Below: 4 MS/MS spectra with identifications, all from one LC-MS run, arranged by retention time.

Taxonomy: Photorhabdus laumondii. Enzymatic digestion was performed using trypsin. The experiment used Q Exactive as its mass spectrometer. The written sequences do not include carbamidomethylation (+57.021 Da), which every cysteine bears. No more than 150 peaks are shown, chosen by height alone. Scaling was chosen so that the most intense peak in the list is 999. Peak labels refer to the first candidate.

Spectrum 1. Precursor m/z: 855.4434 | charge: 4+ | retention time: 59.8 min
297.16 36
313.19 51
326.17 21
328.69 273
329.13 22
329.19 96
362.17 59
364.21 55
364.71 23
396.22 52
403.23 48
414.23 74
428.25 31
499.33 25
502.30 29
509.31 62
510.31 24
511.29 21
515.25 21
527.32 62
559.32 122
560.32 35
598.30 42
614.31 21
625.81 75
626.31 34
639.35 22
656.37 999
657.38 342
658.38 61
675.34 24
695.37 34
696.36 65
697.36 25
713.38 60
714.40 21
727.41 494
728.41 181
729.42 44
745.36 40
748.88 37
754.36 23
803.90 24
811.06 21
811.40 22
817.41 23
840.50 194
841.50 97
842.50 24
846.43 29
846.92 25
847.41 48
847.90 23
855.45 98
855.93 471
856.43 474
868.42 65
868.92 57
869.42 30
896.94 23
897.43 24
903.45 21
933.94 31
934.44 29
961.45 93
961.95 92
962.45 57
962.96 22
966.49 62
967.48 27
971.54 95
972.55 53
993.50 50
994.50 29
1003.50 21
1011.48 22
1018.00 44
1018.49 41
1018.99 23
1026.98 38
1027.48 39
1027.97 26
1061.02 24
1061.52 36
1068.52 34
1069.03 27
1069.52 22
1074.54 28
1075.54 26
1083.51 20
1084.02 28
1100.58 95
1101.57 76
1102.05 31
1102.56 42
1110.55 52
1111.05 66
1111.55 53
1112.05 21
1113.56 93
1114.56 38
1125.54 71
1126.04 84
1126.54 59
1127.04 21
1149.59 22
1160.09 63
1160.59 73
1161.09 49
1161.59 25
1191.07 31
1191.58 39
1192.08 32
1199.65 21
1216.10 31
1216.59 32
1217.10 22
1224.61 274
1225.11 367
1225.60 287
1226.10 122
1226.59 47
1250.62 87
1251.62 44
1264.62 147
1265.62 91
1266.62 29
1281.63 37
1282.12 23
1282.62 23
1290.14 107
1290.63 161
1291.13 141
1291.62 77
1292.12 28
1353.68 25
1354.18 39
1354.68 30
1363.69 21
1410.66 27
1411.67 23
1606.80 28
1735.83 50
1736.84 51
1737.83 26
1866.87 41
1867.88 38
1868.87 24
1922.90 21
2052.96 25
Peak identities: 403.23 y(3) +IDR | 502.30 y(4) +V | 559.32 y(5) +G | 656.37 y(6) +P | 328.69 y(6)^2+ | 727.41 y(7) +A | 364.21 y(7)^2+ | 840.50 y(8) +I | 971.54 y(9) +M | 1100.58 y(10) +E | 1199.65 y(11) +V | 1353.68 y(26)^2+ | 313.19 b(3) +VVN | 414.23 b(4) +T | 527.32 b(5) +L | 713.38 b(7) +GE | 1110.55 b(22)^2+ | 1160.09 b(23)^2+ +V | 1224.61 b(24)^2+ +E | 1290.14 b(25)^2+ +M | 639.35 y(6)-NH3 | 1061.02 y(20)-H2O^2+ | 1061.52 y(20)-NH3^2+ | 396.22 b(4)-H2O | 509.31 b(5)-H2O | 695.37 b(7)-H2O | 696.36 b(7)-NH3 | 1102.05 b(22)-NH3^2+ | 499.33 a(5) | 326.17 PID internal | 428.25 VNTL internal | 511.29 PIDGK internal | 329.19 y(6)^2+ M+1 | 364.71 y(7)^2+ M+1 | 510.31 b(5)-H2O M+1 | 560.32 y(5) M+1 | 657.38 y(6) M+1 | 658.38 y(6) M+2 | 697.36 b(7)-NH3 M+1 | 714.40 b(7) M+1 | 728.41 y(7) M+1 | 729.42 y(7) M+2 | 841.50 y(8) M+1 | 842.50 y(8) M+2 | 972.55 y(9) M+1 | 1101.57 y(10) M+1 | 1102.56 b(22)-NH3^2+ M+1 | 1111.05 b(22)^2+ M+1 | 1111.55 b(22)^2+ M+2 | 1112.05 b(22)^2+ M+3 | 1160.59 b(23)^2+ M+1 | 1161.09 b(23)^2+ M+2 | 1161.59 b(23)^2+ M+3 | 1225.11 b(24)^2+ M+1 | 1225.60 b(24)^2+ M+2 | 1226.10 b(24)^2+ M+3 | 1290.63 b(25)^2+ M+1 | 1291.13 b(25)^2+ M+2 | 1291.62 b(25)^2+ M+3 | 1354.18 y(26)^2+ M+1 | 1354.68 y(26)^2+ M+2
Candidate: VVNTLGEPIDGKGPVEHDGFSAVEMIAPGVIDR, 0.90
Intensity explained: 59%
Source protein: ATP synthase subunit alpha (atpA, Q7NA92)
Neutral mass: 3417.744 Da
Order not shown by the fragments: V1-N3, G6-E7, P8-A22, I31-R33
Apparently also in the isolation window: DVFVHFSAIQSEGFK, 2+, precursor 855.93. Ions: 362.17 b(3) | 598.30 b(5) | 745.36 b(6) | 966.49 y(9) | 1113.56 y(10) | 1250.62 y(11)

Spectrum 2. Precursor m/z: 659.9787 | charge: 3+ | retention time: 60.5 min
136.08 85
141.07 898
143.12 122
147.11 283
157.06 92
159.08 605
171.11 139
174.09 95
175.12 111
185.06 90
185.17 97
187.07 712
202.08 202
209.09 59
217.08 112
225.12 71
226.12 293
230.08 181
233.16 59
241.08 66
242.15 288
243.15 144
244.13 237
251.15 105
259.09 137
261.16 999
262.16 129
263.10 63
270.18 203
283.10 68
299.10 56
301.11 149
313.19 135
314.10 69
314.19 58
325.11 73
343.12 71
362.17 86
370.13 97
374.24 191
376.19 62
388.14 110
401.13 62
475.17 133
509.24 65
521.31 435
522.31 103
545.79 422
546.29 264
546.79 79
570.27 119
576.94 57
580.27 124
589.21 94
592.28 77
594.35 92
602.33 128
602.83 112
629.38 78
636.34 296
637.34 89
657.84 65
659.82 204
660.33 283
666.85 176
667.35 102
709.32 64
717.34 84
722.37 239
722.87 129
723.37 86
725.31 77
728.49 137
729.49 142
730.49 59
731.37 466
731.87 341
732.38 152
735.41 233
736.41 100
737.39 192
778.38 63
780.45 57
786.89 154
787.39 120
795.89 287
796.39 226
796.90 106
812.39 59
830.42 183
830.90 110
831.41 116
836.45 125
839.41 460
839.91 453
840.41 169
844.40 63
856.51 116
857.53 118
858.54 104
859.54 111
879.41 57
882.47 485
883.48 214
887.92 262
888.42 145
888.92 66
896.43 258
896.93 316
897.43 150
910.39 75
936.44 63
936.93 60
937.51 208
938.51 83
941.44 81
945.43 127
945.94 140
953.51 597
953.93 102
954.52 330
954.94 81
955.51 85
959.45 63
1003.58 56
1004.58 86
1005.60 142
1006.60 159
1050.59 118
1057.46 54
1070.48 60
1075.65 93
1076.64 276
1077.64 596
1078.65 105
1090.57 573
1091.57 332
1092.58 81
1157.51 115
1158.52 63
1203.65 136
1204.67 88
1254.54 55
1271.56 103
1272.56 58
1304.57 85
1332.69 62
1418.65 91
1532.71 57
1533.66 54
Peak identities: 147.11 y(1) +K | 261.16 y(2) +N | 374.24 y(3) +I | 521.31 y(4) +F | 636.34 y(5) +D | 735.41 y(6) +V | 882.47 y(7) +F | 953.51 y(8) +A | 1090.57 y(9) +H | 545.79 y(9)^2+ | 1203.65 y(10) +I | 602.33 y(10)^2+ | 1332.69 y(11) +E | 666.85 y(11)^2+ | 731.37 y(12)^2+ +E | 795.89 y(13)^2+ +E | 839.41 y(14)^2+ +S | 896.43 y(15)^2+ +N | 187.07 b(2) +AD | 301.11 b(3) +N | 244.13 y(2)-NH3 | 657.84 y(11)-H2O^2+ | 722.37 y(12)-H2O^2+ | 786.89 y(13)-H2O^2+ | 830.90 y(14)-NH3^2+ | 887.92 y(15)-NH3^2+ | 945.43 y(16)-NH3^2+ | 283.10 b(3)-H2O | 370.13 b(4)-H2O | 159.08 a(2) | 174.09 NS-CO internal | 202.08 NS internal | 217.08 SE internal | 230.08 DN internal | 241.08 EE-H2O internal | 251.15 IH internal | 259.09 EE internal | 263.10 DF internal | 362.17 FVD internal | 376.19 DFI internal | 388.14 EEE internal | 475.17 SEEE internal | 509.24 EEIH internal | 262.16 y(2) M+1 | 522.31 y(4) M+1 | 546.29 y(9)^2+ M+1 | 546.79 y(9)^2+ M+2 | 602.83 y(10)^2+ M+1 | 637.34 y(5) M+1 | 667.35 y(11)^2+ M+1 | 722.87 y(12)-H2O^2+ M+1 | 723.37 y(12)-H2O^2+ M+2 | 731.87 y(12)^2+ M+1 | 732.38 y(12)^2+ M+2 | 736.41 y(6) M+1 | 787.39 y(13)-H2O^2+ M+1 | 796.39 y(13)^2+ M+1 | 796.90 y(13)^2+ M+2 | 831.41 y(14)-NH3^2+ M+1 | 839.91 y(14)^2+ M+1 | 840.41 y(14)^2+ M+2 | 883.48 y(7) M+1 | 888.42 y(15)-NH3^2+ M+1 | 888.92 y(15)-NH3^2+ M+2 | 896.93 y(15)^2+ M+1 | 897.43 y(15)^2+ M+2 | 945.94 y(16)-NH3^2+ M+1 | 954.52 y(8) M+1 | 955.51 y(8) M+2 | 1091.57 y(9) M+1 | 1092.58 y(9) M+2 | 1204.67 y(10) M+1
Candidate: ADNSEEEIHAFVDFINK, 0.99
Intensity explained: 62%
Source protein: OsmC family peroxiredoxin (GPY51_04025, A0A6L9JJH6)
Neutral mass: 1976.914 Da
Order not shown by the fragments: A1-D2

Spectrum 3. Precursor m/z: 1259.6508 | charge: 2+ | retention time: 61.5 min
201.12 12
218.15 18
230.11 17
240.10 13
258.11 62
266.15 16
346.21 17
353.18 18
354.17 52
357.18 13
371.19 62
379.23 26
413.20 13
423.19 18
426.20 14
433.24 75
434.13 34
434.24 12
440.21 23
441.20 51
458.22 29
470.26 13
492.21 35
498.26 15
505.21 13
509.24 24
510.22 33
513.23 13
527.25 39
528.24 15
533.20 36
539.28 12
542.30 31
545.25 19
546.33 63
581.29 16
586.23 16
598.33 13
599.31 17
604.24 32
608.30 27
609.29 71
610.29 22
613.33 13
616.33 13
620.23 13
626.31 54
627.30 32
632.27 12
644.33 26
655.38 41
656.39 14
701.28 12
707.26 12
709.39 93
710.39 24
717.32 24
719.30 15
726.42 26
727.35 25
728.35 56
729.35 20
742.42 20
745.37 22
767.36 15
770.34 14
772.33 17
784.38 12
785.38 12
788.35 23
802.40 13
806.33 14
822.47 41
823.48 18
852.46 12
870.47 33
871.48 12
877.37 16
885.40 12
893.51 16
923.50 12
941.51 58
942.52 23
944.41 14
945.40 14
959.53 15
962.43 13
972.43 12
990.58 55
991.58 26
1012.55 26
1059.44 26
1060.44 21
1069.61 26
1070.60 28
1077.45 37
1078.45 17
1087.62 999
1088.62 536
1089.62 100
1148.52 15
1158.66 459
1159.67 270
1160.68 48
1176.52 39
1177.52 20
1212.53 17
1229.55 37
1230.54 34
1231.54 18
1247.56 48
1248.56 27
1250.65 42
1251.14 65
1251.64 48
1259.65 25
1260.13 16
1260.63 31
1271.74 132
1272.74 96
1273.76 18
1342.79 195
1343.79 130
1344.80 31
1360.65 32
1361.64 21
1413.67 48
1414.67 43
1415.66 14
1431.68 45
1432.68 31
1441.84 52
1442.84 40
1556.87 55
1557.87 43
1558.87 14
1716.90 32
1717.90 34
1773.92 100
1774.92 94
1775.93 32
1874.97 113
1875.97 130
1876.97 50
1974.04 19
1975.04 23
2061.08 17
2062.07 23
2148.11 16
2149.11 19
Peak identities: 218.15 y(2) +AK | 346.21 y(3) +Q | 433.24 y(4) +S | 546.33 y(5) +L | 709.39 y(6) +Y | 822.47 y(7) +L | 893.51 y(8) +A | 1087.62 y(10) +PP | 1158.66 y(11) +A | 1271.74 y(12) +I | 1342.79 y(13) +A | 1441.84 y(14) +V | 1556.87 y(15) +D | 1716.90 y(16) +C | 1773.92 y(17) +G | 1874.97 y(18) +T | 1974.04 y(19) +V | 2061.08 y(20) +S | 2148.11 y(21) +S | 258.11 b(2) +QE | 371.19 b(3) +L | 458.22 b(4) +S | 545.25 b(5) +S | 644.33 b(6) +V | 745.37 b(7) +T | 802.40 b(8) +G | 962.43 b(9) +C | 1077.45 b(10) +D | 1176.52 b(11) +V | 1247.56 b(12) +A | 1360.65 b(13) +I | 1431.68 b(14) +A | 201.12 y(2)-NH3 | 1069.61 y(10)-H2O | 240.10 b(2)-H2O | 353.18 b(3)-H2O | 354.17 b(3)-NH3 | 440.21 b(4)-H2O | 441.20 b(4)-NH3 | 527.25 b(5)-H2O | 626.31 b(6)-H2O | 627.30 b(6)-NH3 | 728.35 b(7)-NH3 | 784.38 b(8)-H2O | 785.38 b(8)-NH3 | 944.41 b(9)-H2O | 945.40 b(9)-NH3 | 1059.44 b(10)-H2O | 1229.55 b(12)-H2O | 1413.67 b(14)-H2O | 230.11 a(2) | 616.33 a(6) | 1148.52 a(11) | 1250.65 p-H2O^2+ | 1259.65 p^2+ | 266.15 APP internal | 379.23 IAPP internal | 434.13 TGCD internal | 542.30 PPALY internal | 655.38 PPALYL internal | 434.24 y(4) M+1 | 656.39 PPALYL internal M+1 | 710.39 y(6) M+1 | 729.35 b(7)-NH3 M+1 | 823.48 y(7) M+1 | 1060.44 b(10)-H2O M+1 | 1070.60 y(10)-H2O M+1 | 1078.45 b(10) M+1 | 1088.62 y(10) M+1 | 1089.62 y(10) M+2 | 1159.67 y(11) M+1 | 1160.68 y(11) M+2 | 1177.52 b(11) M+1 | 1230.54 b(12)-H2O M+1 | 1231.54 b(12)-H2O M+2 | 1248.56 b(12) M+1 | 1251.14 p-H2O^2+ M+1 | 1251.64 p-H2O^2+ M+2 | 1272.74 y(12) M+1 | 1273.76 y(12) M+2 | 1343.79 y(13) M+1 | 1344.80 y(13) M+2 | 1361.64 b(13) M+1 | 1414.67 b(14)-H2O M+1 | 1415.66 b(14)-H2O M+2 | 1432.68 b(14) M+1 | 1442.84 y(14) M+1 | 1557.87 y(15) M+1 | 1558.87 y(15) M+2 | 1717.90 y(16) M+1 | 1774.92 y(17) M+1 | 1775.93 y(17) M+2 | 1875.97 y(18) M+1 | 1876.97 y(18) M+2 | 1975.04 y(19) M+1 | 2062.07 y(20) M+1 | 2149.11 y(21) M+1
Candidate: QELSSVTGCDVAIAPPALYLSQAK, 0.99
Intensity explained: 84%
Source protein: Triosephosphate isomerase (tpiA, Q7MYB3)
Neutral mass: 2517.287 Da
Order not shown by the fragments: Q1-E2, A23-K24

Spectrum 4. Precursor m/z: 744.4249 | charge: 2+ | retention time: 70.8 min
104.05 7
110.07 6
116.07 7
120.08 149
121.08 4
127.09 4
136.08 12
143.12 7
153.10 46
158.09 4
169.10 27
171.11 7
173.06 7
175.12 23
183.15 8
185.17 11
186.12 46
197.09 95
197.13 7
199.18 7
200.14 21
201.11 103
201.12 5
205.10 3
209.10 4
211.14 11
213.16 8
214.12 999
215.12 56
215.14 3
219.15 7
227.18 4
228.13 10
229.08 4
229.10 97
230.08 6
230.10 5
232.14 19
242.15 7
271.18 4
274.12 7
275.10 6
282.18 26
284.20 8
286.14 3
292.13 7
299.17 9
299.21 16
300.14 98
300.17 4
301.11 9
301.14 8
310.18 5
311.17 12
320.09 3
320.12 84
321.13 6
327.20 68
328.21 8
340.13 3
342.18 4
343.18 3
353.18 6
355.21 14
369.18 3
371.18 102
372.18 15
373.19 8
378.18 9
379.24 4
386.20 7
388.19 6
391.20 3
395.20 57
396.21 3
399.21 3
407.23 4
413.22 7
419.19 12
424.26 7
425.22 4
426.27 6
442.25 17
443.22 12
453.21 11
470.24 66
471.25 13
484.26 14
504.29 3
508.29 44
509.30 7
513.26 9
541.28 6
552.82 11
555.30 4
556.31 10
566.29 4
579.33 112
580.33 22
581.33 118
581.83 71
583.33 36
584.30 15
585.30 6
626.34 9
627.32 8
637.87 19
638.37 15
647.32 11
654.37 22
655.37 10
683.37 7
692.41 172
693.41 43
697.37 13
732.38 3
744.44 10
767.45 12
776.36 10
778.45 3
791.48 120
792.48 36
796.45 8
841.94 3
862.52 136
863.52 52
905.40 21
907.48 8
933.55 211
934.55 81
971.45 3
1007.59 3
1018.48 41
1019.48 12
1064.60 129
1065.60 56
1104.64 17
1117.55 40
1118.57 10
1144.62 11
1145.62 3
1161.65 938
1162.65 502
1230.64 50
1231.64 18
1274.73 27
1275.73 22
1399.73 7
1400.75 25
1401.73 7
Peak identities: 175.12 y(1) +R | 232.14 y(2) +G | 395.20 y(3) +Y | 508.29 y(4) +I | 579.33 y(5) +A | 692.41 y(6) +I | 791.48 y(7) +V | 862.52 y(8) +A | 933.55 y(9) +A | 1064.60 y(10) +M | 1161.65 y(11) +P | 581.33 y(11)^2+ | 1274.73 y(12) +I | 637.87 y(12)^2+ | 214.12 b(2) +VN | 327.20 b(3) +I | 424.26 b(4) +P | 555.30 b(5) +M | 626.34 b(6) +A | 697.37 b(7) +A | 796.45 b(8) +V | 158.09 y(1)-NH3 | 378.18 y(3)-NH3 | 1144.62 y(11)-NH3 | 197.09 b(2)-NH3 | 310.18 b(3)-NH3 | 407.23 b(4)-NH3 | 186.12 a(2) | 299.21 a(3) | 143.12 AV-CO internal | 171.11 AV internal | 183.15 IP-CO internal | 185.17 VI-CO internal | 200.14 NI-CO internal | 201.11 PM-CO internal | 211.14 IP internal | 213.16 VI internal | 228.13 NI internal | 229.10 PM internal | 242.15 AAV internal | 274.12 MAA internal | 284.20 AVI internal | 300.14 PMA internal | 342.18 IPM internal | 371.18 PMAA internal | 373.19 MAAV internal | 413.22 IPMA internal | 470.24 PMAAV internal | 583.33 PMAAVI internal | 104.05 imm. M | 136.08 imm. Y | 215.12 b(2) M+1 | 230.10 PM internal M+1 | 301.14 PMA internal M+1 | 328.21 b(3) M+1 | 372.18 PMAA internal M+1 | 396.21 y(3) M+1 | 471.25 PMAAV internal M+1 | 509.30 y(4) M+1 | 580.33 y(5) M+1 | 581.83 y(11)^2+ M+1 | 638.37 y(12)^2+ M+1 | 693.41 y(6) M+1 | 792.48 y(7) M+1 | 863.52 y(8) M+1 | 934.55 y(9) M+1 | 1065.60 y(10) M+1 | 1145.62 y(11)-NH3 M+1 | 1162.65 y(11) M+1 | 1275.73 y(12) M+1
Candidate: VNIPMAAVIAIYGR, 0.99
Intensity explained: 83%
Source protein: Stringent starvation protein B (sspB, A0A6L9JLH4)
Neutral mass: 1486.835 Da
Order not shown by the fragments: V1-N2